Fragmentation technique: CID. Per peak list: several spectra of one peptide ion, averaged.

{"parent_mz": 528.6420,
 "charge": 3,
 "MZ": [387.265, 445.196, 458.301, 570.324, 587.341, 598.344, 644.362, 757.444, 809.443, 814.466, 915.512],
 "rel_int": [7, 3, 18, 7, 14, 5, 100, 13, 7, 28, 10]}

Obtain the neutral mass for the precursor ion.
Using (m/z − 1.00728) × 3, the mass is 1582.904 Da.

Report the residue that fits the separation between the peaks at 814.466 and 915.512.
Between the peaks lies a gap of 101.046, matching threonine (T), for which the residue mass is 101.048.

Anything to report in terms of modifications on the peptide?
Modifications to report: none.

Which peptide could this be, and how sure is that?
- VALVTGGATGIGEAIVR: 99%

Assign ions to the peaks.
387.265 y3; 458.301 y4; 587.341 y5; 598.344 b7; 644.362 y6; 757.444 y7; 809.443 b10-H2O; 814.466 y8; 915.512 y9

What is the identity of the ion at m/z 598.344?
m/z 598.344 corresponds to b7, i.e. the first 7 residues (VALVTGG), charge 1+.

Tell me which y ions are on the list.
y3, y4, y5, y6, y7, y8 and y9.